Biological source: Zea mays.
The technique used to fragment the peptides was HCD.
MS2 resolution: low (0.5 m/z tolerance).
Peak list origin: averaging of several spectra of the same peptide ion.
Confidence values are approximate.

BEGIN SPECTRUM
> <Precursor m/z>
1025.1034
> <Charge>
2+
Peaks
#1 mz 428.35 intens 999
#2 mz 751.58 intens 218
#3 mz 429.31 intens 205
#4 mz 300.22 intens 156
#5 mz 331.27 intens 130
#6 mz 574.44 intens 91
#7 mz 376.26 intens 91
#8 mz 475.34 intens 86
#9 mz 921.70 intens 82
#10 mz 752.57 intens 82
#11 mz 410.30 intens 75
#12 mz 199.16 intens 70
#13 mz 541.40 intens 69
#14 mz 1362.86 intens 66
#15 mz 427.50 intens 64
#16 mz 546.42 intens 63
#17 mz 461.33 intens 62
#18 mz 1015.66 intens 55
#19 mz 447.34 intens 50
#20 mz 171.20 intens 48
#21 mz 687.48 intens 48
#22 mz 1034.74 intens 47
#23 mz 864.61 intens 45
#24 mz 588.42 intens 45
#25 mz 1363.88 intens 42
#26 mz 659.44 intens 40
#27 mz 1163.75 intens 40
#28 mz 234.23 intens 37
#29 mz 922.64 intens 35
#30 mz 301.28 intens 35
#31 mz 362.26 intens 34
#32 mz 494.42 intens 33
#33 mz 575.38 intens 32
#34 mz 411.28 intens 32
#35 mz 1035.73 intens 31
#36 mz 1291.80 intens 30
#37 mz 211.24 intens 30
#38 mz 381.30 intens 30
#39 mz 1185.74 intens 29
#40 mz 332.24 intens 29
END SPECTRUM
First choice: VVIDFIAQELGLPLLPPSK
Probability: 0.99
Chemical formula: C98H161N21O26 | Backbone bonds with an ion: 14 of 18 | Order taken from the database: I3-D4, P13-L14, S18-K19
Ion assignments: 234.23: y2, 331.27: y3, 428.35: y4, 541.40: y5, 751.58: y7, 864.61: y8, 921.70: y9, 461.33: y9^2+, 1034.74: y10, 1163.75: y11, 1291.80: y12, 1362.86: y13, 199.16: b2, 427.50: b4, 574.44: b5, 687.48: b6, 1015.66: b9, 1185.74: b11, 171.20: a2, 546.42: a5, 659.44: a6, 429.31: y4 isotope, 575.38: b5 isotope, 752.57: y7 isotope, 922.64: y9 isotope, 1035.73: y10 isotope, 1363.88: y13 isotope